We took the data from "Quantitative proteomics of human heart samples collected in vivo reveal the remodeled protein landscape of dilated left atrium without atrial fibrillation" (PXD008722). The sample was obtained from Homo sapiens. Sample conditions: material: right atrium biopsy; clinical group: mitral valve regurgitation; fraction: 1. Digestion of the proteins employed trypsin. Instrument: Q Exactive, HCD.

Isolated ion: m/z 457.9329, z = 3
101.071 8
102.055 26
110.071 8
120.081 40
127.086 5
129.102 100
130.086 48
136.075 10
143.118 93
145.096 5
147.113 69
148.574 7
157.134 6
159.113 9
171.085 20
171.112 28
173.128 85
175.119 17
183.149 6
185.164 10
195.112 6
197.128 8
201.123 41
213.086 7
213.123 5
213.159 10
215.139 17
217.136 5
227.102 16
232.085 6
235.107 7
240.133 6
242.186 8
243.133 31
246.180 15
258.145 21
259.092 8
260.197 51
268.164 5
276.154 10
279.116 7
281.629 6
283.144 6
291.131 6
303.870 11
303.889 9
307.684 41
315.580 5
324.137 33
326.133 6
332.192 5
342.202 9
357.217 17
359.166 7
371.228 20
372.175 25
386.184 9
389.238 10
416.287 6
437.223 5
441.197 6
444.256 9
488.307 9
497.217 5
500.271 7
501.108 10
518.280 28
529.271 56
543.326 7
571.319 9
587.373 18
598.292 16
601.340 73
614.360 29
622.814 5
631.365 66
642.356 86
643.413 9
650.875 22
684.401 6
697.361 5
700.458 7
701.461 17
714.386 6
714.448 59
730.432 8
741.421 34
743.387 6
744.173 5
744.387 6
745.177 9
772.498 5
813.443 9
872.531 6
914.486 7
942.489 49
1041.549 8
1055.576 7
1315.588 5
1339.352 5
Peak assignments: 147.11 -> y1 +K | 260.20 -> y2 +I | 389.24 -> y3 +E | 518.28 -> y4 +E | 631.37 -> y5 +L | 730.43 -> y6 +V | 601.34 -> y10++ | 650.88 -> y11++ +V | 171.11 -> b2 +AV | 258.15 -> b3 +S | 529.27 -> b5 +RD | 642.36 -> b6 +I | 741.42 -> b7 +V | 129.10 -> y1-H2O | 130.09 -> y1-NH3 | 242.19 -> y2-H2O | 371.23 -> y3-H2O | 500.27 -> y4-H2O | 240.13 -> b3-H2O | 143.12 -> a2 | 614.36 -> a6 | 342.20 -> internal VLE | 359.17 -> internal SRD | 372.18 -> internal LEE | 102.06 -> E immonium
Rank 1: AVSRDIVLEEIK
Conf.: secure, 99%
Lower-ranked matches: n/a
Modifications: none; Explained intensity: 50%; From protein: Molybdenum cofactor biosynthesis protein 1 (MOCS1, Q9NZB8); Residues: 610-621; Precursor neutral mass: 1370.777 Da; Residues whose order the peaks leave open: R4-D5